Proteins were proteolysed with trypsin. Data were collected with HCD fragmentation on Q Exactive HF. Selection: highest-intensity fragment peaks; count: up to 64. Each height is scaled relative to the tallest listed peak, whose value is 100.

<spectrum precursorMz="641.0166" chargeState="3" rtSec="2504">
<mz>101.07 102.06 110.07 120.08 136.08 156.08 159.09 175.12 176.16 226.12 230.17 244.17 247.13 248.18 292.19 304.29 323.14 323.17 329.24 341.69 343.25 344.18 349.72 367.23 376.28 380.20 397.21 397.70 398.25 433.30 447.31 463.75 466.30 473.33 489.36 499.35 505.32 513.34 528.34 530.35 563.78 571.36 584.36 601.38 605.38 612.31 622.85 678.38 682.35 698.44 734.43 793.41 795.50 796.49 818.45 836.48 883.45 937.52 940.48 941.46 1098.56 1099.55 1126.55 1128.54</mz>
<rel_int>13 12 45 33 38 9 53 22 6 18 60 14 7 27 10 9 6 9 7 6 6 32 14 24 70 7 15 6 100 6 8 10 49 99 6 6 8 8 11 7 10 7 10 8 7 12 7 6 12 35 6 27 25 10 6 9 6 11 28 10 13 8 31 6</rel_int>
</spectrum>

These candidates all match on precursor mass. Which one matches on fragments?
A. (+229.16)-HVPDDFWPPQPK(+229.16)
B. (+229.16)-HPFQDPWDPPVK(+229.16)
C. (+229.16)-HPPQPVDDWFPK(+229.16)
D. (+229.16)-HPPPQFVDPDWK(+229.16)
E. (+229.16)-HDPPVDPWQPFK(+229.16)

Option A, (+229.16)-HVPDDFWPPQPK(+229.16). Matched b and y ions by option: 16 for A, 2 for B, 3 for C, 3 for D and 2 for E.

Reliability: 99%
Peak annotations: {"376.28": "y1", "473.33": "y2", "601.38": "y3", "698.44": "y4", "349.72": "y4^2", "795.50": "y5", "398.25": "y5^2", "367.23": "b1", "466.30": "b2", "678.38": "b4", "793.41": "b5", "397.21": "b5^2", "940.48": "b6", "1126.55": "b7", "563.78": "b7^2", "612.31": "b8^2", "584.36": "y3-NH3", "1098.56": "a7", "226.12": "int(PQ)", "323.17": "int(PPQ)", "101.07": "imm. Q", "110.07": "imm. H", "120.08": "imm. F", "159.09": "imm. W", "230.17": "intact tag"}